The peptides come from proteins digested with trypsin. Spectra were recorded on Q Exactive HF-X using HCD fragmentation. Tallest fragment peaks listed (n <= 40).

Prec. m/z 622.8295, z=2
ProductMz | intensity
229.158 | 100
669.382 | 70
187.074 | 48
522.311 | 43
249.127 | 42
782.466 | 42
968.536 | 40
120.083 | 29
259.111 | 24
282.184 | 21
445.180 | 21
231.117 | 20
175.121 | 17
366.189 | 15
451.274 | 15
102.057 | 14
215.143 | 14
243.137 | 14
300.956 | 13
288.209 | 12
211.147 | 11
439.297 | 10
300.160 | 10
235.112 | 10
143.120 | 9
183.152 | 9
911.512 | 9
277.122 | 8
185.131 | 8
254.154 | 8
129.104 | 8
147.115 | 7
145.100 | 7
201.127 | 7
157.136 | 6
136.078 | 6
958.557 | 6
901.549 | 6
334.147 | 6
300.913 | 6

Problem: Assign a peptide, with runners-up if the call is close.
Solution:
1. EFGELFAYLR: high

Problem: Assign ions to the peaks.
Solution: 175.121 = y1, 288.209 = y2, 451.274 = y3, 522.311 = y4, 669.382 = y5, 782.466 = y6, 911.512 = y7, 968.536 = y8, 277.122 = b2, 334.147 = b3, 259.111 = b2-H2O, 445.180 = b4-H2O, 102.057 = a1, 249.127 = a2, 187.074 = internal GE, 215.143 = internal EL-CO, 235.112 = internal AY, 243.137 = internal EL, 300.160 = internal GEL, 120.083 = imm(F), 136.078 = imm(Y)

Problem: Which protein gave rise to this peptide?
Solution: 2-isopropylmalate synthase (leuA, A0A2X0RJE6, Brochothrix thermosphacta), residues 178 to 187.

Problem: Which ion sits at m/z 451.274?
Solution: Identity of m/z 451.274: y3 - the last 3 residues (YLR), charge 1+.

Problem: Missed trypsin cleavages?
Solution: None were missed.